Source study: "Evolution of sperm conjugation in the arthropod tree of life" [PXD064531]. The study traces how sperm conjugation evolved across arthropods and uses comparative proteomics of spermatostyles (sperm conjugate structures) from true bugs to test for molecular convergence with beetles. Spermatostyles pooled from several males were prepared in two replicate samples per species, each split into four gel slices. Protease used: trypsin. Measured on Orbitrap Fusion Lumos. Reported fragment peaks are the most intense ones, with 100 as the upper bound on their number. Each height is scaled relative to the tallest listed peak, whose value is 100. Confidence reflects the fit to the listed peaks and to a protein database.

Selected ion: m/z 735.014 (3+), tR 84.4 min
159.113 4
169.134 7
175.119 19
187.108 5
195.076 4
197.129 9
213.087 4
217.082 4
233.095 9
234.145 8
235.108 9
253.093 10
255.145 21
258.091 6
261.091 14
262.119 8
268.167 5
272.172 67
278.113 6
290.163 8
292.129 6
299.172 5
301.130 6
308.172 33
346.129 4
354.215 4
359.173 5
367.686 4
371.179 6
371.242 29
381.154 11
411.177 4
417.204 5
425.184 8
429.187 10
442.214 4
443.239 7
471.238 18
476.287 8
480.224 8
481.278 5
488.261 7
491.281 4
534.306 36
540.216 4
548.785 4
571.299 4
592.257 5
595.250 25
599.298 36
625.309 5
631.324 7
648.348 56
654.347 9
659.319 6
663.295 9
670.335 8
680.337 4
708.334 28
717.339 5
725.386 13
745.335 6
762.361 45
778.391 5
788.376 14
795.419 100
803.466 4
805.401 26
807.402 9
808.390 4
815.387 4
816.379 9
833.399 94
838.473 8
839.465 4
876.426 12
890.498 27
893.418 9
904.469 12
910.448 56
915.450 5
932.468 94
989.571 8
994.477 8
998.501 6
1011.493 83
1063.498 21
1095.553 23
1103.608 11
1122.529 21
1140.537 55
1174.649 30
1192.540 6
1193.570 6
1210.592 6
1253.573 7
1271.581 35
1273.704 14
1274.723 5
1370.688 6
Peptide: GIHYQYAVMETDFNYVPR
Confidence: almost certain, 99%
Modifications: none
Elemental formula: C101H143N25O29S
Monoisotopic mass: 2202.0204 Da
Explained intensity: 72%
Bond coverage: 15 of 17
Stretches of unproven order: G1-H3
What each peak is:
- 169.134: int(VP-CO)
- 175.119: y1
- 197.129: int(VP)
- 217.082: int(TD)
- 233.095: int(ME-CO)
- 235.108: int(YA)
- 255.145: y2-NH3
- 261.091: int(ME)
- 262.119: int(FN)
- 272.172: y2
- 278.113: int(NY)
- 290.163: b3-H2O
- 292.129: int(YQ)
- 301.130: int(HY)
- 308.172: b3
- 354.215: y3-NH3
- 371.242: y3
- 417.204: b7(2+)
- 425.184: int(FNY)
- 429.187: int(HYQ)
- 443.239: a4
- 471.238: b4
- 534.306: y4
- 571.299: a5
- 592.257: int(HYQY)
- 599.298: b5
- 631.324: y5-NH3
- 648.348: y5
- 745.335: b6-NH3
- 762.361: b6
- 778.391: y6-NH3
- 795.419: y6
- 805.401: a7
- 815.387: b7-H2O
- 816.379: b7-NH3
- 833.399: b7
- 893.418: y7-NH3
- 904.469: a8
- 910.448: y7
- 915.450: b8-NH3
- 932.468: b8
- 994.477: y8-NH3
- 1011.493: y8
- 1063.498: b9
- 1122.529: y9-H2O
- 1140.537: y9
- 1192.540: b10
- 1253.573: y10-H2O
- 1271.581: y10
Probable second peptide in the scan: DHQVDIVSVDPC[Carbamidomethyl]LAYSAVSK/3 at m/z 735.03, with y2 234.145, b2 253.093, b3 381.154, b4 480.224, y5 491.281, b5 595.250, y6 654.347, b6 708.334, y7 725.386, b7 807.402, y8 838.473, y9 998.501, y10 1095.553